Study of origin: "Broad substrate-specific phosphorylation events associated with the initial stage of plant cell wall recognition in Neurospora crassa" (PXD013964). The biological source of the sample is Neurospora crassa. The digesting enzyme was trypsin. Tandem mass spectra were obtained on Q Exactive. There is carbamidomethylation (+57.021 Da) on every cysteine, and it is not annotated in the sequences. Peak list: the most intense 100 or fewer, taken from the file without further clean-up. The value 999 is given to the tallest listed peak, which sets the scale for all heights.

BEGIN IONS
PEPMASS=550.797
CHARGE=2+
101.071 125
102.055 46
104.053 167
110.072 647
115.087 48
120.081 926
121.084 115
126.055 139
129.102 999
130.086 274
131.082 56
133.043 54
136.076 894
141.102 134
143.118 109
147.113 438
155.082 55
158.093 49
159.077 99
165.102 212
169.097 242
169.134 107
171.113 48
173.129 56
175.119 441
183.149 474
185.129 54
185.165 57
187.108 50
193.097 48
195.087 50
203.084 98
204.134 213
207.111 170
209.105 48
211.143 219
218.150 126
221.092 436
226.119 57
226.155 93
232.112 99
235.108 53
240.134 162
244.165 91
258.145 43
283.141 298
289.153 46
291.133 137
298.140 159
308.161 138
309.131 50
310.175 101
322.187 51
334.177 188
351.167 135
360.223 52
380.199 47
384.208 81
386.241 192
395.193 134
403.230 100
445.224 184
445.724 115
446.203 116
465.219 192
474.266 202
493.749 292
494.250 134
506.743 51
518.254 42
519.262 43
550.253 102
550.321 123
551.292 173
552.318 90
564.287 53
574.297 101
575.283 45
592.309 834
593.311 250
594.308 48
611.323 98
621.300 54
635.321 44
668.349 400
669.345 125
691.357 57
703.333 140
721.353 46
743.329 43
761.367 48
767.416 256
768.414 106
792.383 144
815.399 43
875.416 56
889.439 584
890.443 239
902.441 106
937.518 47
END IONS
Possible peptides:
* YGLVGHNGVGK (prob. 99%)
Modified residues: none | Elemental formula: C49H77N15O14 | Calculated monoisotopic mass: 1099.5774 Da | Share of listed intensity explained: 33% | Cleavages seen: 9 of 10 | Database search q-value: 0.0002 | Source protein: GCN20 (NCU04051, Q7RZG5) | Organism: Neurospora crassa | Order taken from the database: G8-V9
Assigned peaks: [(110.072, "imm H"), (129.102, "y1-H2O"), (130.086, "y1-NH3"), (136.076, "imm Y"), (147.113, "y1"), (187.108, "y2-NH3"), (193.097, "a2"), (203.084, "b2-H2O"), (204.134, "y2"), (221.092, "b2"), (309.131, "internal GHN"), (334.177, "b3"), (360.223, "y4"), (384.208, "y8(2+)"), (474.266, "y5"), (611.323, "y6"), (668.349, "y7"), (767.416, "y8"), (768.414, "y8 13C"), (937.518, "y10")]